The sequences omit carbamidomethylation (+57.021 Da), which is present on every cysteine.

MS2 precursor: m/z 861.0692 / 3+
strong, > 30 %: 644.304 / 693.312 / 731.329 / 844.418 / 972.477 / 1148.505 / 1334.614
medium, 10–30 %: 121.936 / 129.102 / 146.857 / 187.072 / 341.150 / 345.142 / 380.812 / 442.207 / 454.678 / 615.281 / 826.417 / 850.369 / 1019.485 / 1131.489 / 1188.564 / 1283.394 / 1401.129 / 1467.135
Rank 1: DATAEGHPAGPGSVSSSTGAISTTTGHQ
Est. probability: 0.90
Formula: C104H165N33O44; Theoretical neutral mass: 2580.1688 Da; Mass error: +6.6 ppm; Cleavages seen: 10 of 27; Specificity: one end was not made by the enzyme; Stretches of unproven order: D1-A2, T3-A9, G10-S13, V14-S15, S16-T18, G19-A20, G26-Q28
What each peak is: 731.329 is y7, 972.477 is y10, 1334.614 is b15, 644.304 is y6, 1148.505 is b13, 844.418 is y8, 826.417 is y8-H2O, 341.150 is y3, 442.207 is y4, 187.072 is b2, 850.369 is b9, 615.281 is b14-H2O++

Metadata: enzyme=Asp-N. Mass spectrometer: Orbitrap Exploris 480. Fragmentation method: HCD.